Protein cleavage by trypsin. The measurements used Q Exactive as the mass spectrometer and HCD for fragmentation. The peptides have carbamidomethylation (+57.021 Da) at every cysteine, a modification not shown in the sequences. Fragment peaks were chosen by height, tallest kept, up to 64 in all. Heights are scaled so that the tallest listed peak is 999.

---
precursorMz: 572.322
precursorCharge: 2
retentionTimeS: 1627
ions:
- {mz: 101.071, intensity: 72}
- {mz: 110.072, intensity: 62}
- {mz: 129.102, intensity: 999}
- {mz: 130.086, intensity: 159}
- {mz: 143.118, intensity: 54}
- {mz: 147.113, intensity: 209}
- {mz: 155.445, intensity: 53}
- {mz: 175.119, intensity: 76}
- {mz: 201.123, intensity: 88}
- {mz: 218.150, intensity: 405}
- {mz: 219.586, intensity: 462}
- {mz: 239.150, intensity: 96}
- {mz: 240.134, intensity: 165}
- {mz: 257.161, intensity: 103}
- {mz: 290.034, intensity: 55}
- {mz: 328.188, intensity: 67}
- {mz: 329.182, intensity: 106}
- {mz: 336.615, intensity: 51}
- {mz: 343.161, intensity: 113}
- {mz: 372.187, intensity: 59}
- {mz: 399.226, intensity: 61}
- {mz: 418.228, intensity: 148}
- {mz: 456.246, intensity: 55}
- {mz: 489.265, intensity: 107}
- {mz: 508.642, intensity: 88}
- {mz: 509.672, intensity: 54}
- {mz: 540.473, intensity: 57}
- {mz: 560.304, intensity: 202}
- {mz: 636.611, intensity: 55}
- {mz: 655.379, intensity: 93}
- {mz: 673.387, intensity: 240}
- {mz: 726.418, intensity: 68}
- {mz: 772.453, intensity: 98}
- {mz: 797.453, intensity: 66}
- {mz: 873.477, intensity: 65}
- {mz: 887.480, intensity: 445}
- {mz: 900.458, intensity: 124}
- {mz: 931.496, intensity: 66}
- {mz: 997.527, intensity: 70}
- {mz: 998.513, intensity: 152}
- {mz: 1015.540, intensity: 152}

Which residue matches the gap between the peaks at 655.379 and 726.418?
A difference of 71.039 is observed; it matches alanine (A), residue mass 71.037.

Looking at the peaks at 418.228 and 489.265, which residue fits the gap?
The spacing comes out at 71.037. That corresponds to alanine (A), residue mass 71.037.

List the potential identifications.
{"KQDVLAAAEAK": 0.99}

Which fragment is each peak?
101.071,Q immonium
129.102,y1-H2O
130.086,y1-NH3
147.113,y1
201.123,y2-NH3
218.150,y2
239.150,b2-H2O
240.134,b2-NH3
257.161,b2
328.188,b6++
329.182,y3-H2O
343.161,int. QDV
372.187,b3
399.226,b8++
418.228,y4
456.246,int. QDVL
489.265,y5
560.304,y6
655.379,b6
673.387,y7
726.418,b7
772.453,y8
797.453,b8
887.480,y9
997.527,b10
998.513,y10-NH3
1015.540,y10

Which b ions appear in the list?
b2, b3, b6, b7, b8 and b10.

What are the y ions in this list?
y1, y2, y4, y5, y6, y7, y8, y9 and y10.

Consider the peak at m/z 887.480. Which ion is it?
The peak at m/z 887.480 is assigned to y9, which represents the last 9 residues (DVLAAAEAK), charge 1+.